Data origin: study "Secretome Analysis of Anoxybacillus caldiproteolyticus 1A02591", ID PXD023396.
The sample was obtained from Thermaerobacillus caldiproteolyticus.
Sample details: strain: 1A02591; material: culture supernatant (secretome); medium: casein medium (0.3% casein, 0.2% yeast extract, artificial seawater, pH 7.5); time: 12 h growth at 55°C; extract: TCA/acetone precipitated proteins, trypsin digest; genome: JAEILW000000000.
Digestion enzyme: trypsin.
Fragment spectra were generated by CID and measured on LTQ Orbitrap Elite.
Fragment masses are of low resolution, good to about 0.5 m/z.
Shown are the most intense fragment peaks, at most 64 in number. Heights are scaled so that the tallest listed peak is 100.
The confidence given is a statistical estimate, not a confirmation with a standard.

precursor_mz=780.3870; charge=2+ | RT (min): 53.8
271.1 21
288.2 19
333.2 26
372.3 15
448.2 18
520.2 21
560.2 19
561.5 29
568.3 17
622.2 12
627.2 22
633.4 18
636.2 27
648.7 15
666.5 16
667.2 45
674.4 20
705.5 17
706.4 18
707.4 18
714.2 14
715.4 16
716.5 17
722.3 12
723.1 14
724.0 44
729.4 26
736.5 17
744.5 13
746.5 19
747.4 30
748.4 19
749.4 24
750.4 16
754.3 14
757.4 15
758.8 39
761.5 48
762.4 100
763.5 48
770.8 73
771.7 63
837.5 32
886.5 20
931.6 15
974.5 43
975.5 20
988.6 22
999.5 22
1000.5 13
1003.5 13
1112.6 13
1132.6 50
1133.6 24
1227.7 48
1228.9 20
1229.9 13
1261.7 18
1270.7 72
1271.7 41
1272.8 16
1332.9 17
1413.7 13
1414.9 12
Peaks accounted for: 333.2 y3 +GEK; 448.2 y4 +N(deam); 561.5 y5 +L; 674.4 y6 +I; 837.5 y7 +Y; 974.5 y8 +H; 1132.6 y10 +GT; 1261.7 y11 +E; 667.2 y12^2 +A; 724.0 y13^2 +N; 886.5 b8; 999.5 b9 +I; 1112.6 b10 +L; 1227.7 b11 +N(deam); 1413.7 b13 +GE; 568.3 b6-H2O; 705.5 b7-H2O; 706.4 b7-NH3; 975.5 y8+i; 1000.5 b9+i; 1133.6 y10+i; 1228.9 b11+i; 1414.9 b13+i
Peptide matches:
1. LNAEGTHYILN(deam)GEK, 0.99
Elemental formula: C68H106N18O24
Calculated mass: 1558.7627 Da
Error: -2.1 ppm
Explained intensity: 35%
Bond coverage: 11 of 13
From protein: Alkylation response protein AidB-like acyl-CoA dehydrogenase (HNR31_002460, A0A7V9Z819)
Protein positions: 168-181
Species: Thermaerobacillus caldiproteolyticus
Observed mass: 1558.759 Da
Order not fixed by the main ion series: G5-T6, G12-E13